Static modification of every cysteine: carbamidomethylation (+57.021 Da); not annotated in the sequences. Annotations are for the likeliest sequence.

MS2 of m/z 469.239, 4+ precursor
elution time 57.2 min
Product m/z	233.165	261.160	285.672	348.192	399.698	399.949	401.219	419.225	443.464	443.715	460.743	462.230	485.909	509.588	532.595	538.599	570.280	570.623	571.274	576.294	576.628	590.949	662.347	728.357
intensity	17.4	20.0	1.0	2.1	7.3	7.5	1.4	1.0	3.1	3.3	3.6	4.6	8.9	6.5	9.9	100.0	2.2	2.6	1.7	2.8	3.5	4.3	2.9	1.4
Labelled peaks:
* 233.165 = a2
* 261.160 = b2
* 348.192 = b3
* 401.219 = b4-H2O
* 419.225 = b4
* 462.230 = y13 3+
* 485.909 = b14 3+
* 509.588 = b15 3+
* 538.599 = b16 3+
* 571.274 = y11 2+
* 576.294 = y17 3+
* 576.628 = y17 3+ isotope
* 728.357 = b14 2+
Match: FLSAASRPLCTGGHASNK
Probability correct: 99%
Other candidates: none close
Calculated mass: 1872.9265 Da | Share of listed intensity explained: 78% | Bond coverage: 9 of 17 | Protein match: Ryanodine receptor 2 (Ryr2, E9Q401) | Order not shown by the fragments: S6-R7, P8-H14, N17-K18

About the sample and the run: Sample from Mus musculus. Recorded for this sample: run type: fraction series; strain: C57BL/6; material: hippocampus; extract: synaptosome fraction; treatment: DSSO cross-linking; fraction: SCX fraction 19. Proteolysis was carried out with trypsin. Tandem mass spectra were obtained on LTQ Orbitrap Elite by means of CID fragmentation.